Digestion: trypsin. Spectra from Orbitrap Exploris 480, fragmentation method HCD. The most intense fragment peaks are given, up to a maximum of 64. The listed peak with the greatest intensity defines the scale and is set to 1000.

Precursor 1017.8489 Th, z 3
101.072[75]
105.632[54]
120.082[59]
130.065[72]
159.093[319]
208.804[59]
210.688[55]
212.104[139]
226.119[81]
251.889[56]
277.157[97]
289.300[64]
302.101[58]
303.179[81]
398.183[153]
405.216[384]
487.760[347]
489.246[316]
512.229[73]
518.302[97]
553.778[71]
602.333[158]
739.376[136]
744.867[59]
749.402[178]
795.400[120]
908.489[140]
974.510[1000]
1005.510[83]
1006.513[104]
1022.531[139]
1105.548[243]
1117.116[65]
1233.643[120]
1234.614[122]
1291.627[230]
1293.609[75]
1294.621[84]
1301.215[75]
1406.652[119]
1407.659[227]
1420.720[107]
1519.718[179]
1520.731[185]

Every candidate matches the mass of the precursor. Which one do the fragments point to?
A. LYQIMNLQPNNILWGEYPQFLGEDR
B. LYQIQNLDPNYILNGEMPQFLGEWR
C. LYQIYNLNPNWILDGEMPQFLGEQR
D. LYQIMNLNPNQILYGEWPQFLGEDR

LYQIYNLNPNWILDGEMPQFLGEQR (C). Matched b and y ions stand at 3 for A, 3 for B, 17 for C and 3 for D.

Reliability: very high
Fragment matches: y8 (974.510), b3 (405.216), y8++ (487.760), W immonium (159.093), y4 (489.246), y9 (1105.548), y11 (1291.627), y13 13C (1520.731), y13 (1519.718), y6 (749.402), y5 (602.333), int. PNW (398.183), b7 (908.489), int. NP (212.104), b8 (1022.531), y10 (1234.614), b6 (795.400), b10 (1233.643), y12 (1406.652), y17-H2O++ (1006.513), b2 (277.157), b4 (518.302), b8-NH3 (1005.510), int. PQ (226.119), y2 (303.179), Q immonium (101.072), int. NPNW (512.229), F immonium (120.082), int. DGE (302.101)